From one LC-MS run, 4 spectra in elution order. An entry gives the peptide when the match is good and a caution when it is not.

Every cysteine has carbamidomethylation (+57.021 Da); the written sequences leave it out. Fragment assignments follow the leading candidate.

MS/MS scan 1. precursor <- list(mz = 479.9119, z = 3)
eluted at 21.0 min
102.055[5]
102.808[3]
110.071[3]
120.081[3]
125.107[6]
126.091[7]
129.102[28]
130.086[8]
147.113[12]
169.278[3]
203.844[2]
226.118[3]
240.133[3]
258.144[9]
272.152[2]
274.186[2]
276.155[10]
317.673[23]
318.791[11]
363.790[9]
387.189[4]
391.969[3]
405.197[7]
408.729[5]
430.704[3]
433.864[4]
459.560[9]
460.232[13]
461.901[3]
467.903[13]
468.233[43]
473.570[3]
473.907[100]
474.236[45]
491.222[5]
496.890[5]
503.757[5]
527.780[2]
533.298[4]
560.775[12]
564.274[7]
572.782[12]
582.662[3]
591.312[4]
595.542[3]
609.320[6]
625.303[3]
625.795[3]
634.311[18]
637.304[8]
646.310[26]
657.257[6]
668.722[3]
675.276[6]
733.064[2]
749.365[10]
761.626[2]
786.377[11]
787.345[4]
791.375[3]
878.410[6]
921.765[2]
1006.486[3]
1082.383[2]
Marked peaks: {"y1 +K": 147.113, "y2 +E": 276.155, "y3 +E": 405.197, "y4 +K": 533.298, "y5++ +T": 317.673, "y6 +D": 749.365, "y7 +E": 878.410, "y8++ +K": 503.757, "y9++ +N": 560.775, "y10++ +F": 634.311, "b10++": 646.310, "y1-H2O": 129.102, "y1-NH3": 130.086, "y2-H2O": 258.144, "y3-H2O": 387.189, "y7-H2O++": 430.704, "y10-H2O++": 625.303, "y10-NH3++": 625.795, "b4-NH3++": 272.152, "b6-H2O": 786.377, "b9-H2O++": 572.782, "b10-H2O++": 637.304, "p-H2O+++": 473.907, "p-NH3+++": 474.236, "imm E": 102.055, "imm F": 120.081}
Matches:
1) (ac)-KFNKEDTKEEK [95%]
Formula: C62H100N16O23 | Calculated monoisotopic mass: 1436.7147 Da | Share of listed intensity explained: 63% | Precursor neutral mass: 1436.714 Da

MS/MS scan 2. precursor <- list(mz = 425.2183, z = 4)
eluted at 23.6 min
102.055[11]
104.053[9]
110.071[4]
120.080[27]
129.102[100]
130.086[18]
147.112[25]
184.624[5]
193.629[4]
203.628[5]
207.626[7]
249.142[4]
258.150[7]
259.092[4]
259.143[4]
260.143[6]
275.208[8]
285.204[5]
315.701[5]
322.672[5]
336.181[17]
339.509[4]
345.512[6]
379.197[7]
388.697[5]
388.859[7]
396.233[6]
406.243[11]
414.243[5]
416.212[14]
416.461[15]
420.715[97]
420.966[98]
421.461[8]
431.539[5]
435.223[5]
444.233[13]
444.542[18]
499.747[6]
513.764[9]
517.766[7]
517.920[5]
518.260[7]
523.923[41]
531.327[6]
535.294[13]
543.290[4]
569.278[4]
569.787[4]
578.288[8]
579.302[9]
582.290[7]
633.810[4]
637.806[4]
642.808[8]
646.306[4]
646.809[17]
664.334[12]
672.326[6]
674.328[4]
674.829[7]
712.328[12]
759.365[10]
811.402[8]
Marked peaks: {"y1 +K": 147.112, "y2 +K": 275.208, "y3 +M": 406.243, "y3++": 203.628, "y4 +E": 535.294, "y5 +E": 664.334, "y6 +F": 811.402, "y8++ +SK": 513.764, "y9++ +E": 578.288, "y10++ +E": 642.808, "b2 +RK": 285.204, "b3 +E": 414.243, "b3++": 207.626, "b4 +E": 543.290, "b5 +E": 672.326, "b6 +S": 759.365, "b7++ +K": 444.233, "b8++ +F": 517.766, "b8+++": 345.512, "b9++ +E": 582.290, "b10++ +E": 646.809, "b10+++": 431.539, "b11++ +M": 712.328, "b12+++ +K": 517.920, "y1-H2O": 129.102, "y1-NH3": 130.086, "y4-NH3": 518.260, "y4-H2O++": 259.143, "y9-H2O++": 569.278, "y9-NH3++": 569.787, "y10-H2O++": 633.810, "b3-H2O": 396.233, "b7-H2O++": 435.223, "b10-H2O++": 637.806, "p-H2O++++": 420.715, "p-NH3++++": 420.966, "internal EE": 259.092, "internal MK": 260.143, "imm E": 102.055, "imm M": 104.053, "imm F": 120.080}
Matches:
1) RKEEESKFEEMKK [99%]
Formula: C72H120N20O25S | Calculated monoisotopic mass: 1696.8454 Da | Share of listed intensity explained: 75% | Precursor neutral mass: 1696.844 Da

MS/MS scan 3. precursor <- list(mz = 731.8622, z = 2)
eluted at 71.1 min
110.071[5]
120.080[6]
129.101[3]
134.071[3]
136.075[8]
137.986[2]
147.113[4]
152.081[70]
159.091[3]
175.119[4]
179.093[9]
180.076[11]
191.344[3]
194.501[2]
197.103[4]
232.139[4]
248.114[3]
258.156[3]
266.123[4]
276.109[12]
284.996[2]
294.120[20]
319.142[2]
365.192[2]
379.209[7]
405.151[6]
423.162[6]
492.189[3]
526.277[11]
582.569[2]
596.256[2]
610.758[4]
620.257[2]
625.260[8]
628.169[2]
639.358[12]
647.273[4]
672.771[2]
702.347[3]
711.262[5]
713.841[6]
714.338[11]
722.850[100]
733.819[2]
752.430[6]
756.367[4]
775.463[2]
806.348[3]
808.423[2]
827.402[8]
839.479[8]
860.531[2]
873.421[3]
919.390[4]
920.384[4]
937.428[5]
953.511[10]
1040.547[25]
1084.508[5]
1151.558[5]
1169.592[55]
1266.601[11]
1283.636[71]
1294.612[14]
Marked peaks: {"y1 +R": 175.119, "y2 +G": 232.139, "y3 +F": 379.209, "y4 +F": 526.277, "y5 +L": 639.358, "y6 +I": 752.430, "y7 +S": 839.479, "y8 +N": 953.511, "y9 +S": 1040.547, "y10 +E": 1169.592, "y11 +N": 1283.636, "b1 +(ac)-H": 180.076, "b2 +N": 294.120, "b3 +E": 423.162, "b6 +SNS": 711.262, "b8 +IL": 937.428, "b9 +F": 1084.508, "y11-NH3": 1266.601, "b2-H2O": 276.109, "b3-H2O": 405.151, "b4-H2O": 492.189, "b7-H2O": 806.348, "a1": 152.081, "a2": 266.123, "p-H2O++": 722.850, "imm H": 110.071, "imm F": 120.080}
Matches:
1) (ac)-HNESNSILFFGR [99%]
Formula: C65H95N19O20 | Calculated monoisotopic mass: 1461.7001 Da | Share of listed intensity explained: 77% | Precursor neutral mass: 1461.710 Da

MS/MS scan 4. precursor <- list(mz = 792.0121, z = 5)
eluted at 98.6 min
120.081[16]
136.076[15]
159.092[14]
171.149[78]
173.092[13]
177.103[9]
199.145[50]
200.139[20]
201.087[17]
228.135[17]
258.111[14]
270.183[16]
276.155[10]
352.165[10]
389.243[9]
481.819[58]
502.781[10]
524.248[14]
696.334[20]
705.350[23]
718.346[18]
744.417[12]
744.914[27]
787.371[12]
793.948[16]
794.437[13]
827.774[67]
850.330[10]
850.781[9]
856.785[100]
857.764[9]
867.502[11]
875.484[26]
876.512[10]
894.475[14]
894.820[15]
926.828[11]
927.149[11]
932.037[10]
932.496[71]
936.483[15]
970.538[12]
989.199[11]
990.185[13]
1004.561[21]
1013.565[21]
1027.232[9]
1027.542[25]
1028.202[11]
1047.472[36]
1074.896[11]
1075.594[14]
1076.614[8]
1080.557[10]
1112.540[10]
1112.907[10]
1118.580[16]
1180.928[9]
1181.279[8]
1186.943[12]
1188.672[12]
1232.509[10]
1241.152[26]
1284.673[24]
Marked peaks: {"y2 +EK": 276.155, "y3 +L": 389.243, "y7": 867.502, "y8 +H": 1004.561, "y8++": 502.781, "y9 +A": 1075.594, "y10 +L": 1188.672, "y13++ +ADI": 744.417, "y14++ +V": 793.948, "y15++ +Y": 875.484, "y16++ +I": 932.037, "y17++ +Y": 1013.565, "y21++": 1241.152, "y21+++": 827.774, "y22++ +S": 1284.673, "y22+++": 856.785, "y23+++ +I": 894.475, "y24+++ +N": 932.496, "y26+++ +GI": 989.199, "b2 +VV": 199.145, "b3 +A": 270.183, "b7": 718.346, "b11": 1047.472, "b8-H2O": 787.371, "a2": 171.149, "internal AE-CO": 173.092, "internal IN-CO": 200.139, "internal AE": 201.087, "internal IN": 228.135, "internal AEG": 258.111, "imm F": 120.081, "imm Y": 136.076, "y13++ M+1": 744.914}
Matches:
1) VVAEGFDSANGINISPDDKYIYVADILAHEIHVLEK with an M+1 precursor [80%]
2) VVAEGFDSANGIN(deam)ISPDDKYIYVADILAHEIHVLEK [5%]
3) VVAEGFDSAN(deam)GINISPDDKYIYVADILAHEIHVLEK [5%]
Precursor neutral mass: 3955.024 Da (M+1 peak)

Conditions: The sample comes from Homo sapiens. Digestion was done with trypsin. Frag. method: HCD.